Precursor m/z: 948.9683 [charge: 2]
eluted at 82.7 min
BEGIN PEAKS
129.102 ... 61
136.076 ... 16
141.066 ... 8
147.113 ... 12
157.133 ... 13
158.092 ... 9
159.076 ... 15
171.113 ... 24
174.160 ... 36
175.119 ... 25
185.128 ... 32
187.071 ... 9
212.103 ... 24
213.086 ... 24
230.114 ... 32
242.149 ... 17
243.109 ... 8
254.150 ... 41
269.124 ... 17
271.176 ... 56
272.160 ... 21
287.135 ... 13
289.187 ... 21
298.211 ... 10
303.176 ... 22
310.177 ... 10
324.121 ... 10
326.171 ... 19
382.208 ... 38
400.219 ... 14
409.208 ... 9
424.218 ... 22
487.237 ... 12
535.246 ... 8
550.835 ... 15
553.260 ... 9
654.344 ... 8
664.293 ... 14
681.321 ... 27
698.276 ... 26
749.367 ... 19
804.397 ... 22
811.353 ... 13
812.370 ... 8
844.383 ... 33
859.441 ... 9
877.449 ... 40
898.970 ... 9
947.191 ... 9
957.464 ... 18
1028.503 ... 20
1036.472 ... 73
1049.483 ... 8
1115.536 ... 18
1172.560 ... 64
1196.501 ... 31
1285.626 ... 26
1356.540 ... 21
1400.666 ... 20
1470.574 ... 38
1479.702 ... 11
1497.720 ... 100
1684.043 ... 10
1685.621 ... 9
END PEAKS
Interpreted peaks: 147.11 y1 +K; 310.18 y2 +Y; 424.22 y3 +N; 553.26 y4 +E; 681.32 y5 +Q; 844.38 y6 +Y; 957.46 y7 +L; 1028.50 y8 +A; 1115.54 y9 +S; 1172.56 y10 +G; 1400.67 y12 +DL; 1497.72 y13 +P; 749.37 y13++; 171.11 b2 +LG; 272.16 b3 +T; 400.22 b4 +Q; 129.10 y1-H2O; 535.25 y4-H2O; 664.29 y5-NH3; 1479.70 y13-H2O; 254.15 b3-H2O; 382.21 b4-H2O; 141.07 internal GT-H2O; 157.13 internal AL-CO; 159.08 internal GT; 185.13 internal AL; 212.10 internal TQ-H2O; 213.09 internal PD; 230.11 internal TQ; 269.12 internal GTQ-H2O; 287.14 internal GTQ; 326.17 internal PDL; 136.08 immonium Y
Top candidate: LGTQPDLGSALYQENYK (prob. 99%)
Elemental formula: C84H129N21O29
Calculated mass: 1895.9265 Da
Precursor mass error: -2.3 ppm
Cleavages seen: 14 of 16
Protein match: Methylcrotonoyl-CoA carboxylase beta chain, mitochondrial (MCCC2, Q9HCC0)
Residues: 31-47
Organism: Homo sapiens
Residues the ladder does not order: L1-G2, D6-L7

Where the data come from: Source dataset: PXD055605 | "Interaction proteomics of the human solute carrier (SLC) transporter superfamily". Source organism: Homo sapiens. Sample details: strain: HEK 293 Jump In T-REx; material: cells; genotype: overexpression of strep-HA-tagged SLC15A3; treatment: doxycycline induction; dose: 1 µg/mL doxycycline; time: 24 h induction; medium: high-glucose DMEM with 10% FBS; extract: StrepTactin affinity purification. Proteolytic enzyme: trypsin. MS instrument: Q Exactive | fragmentation: HCD.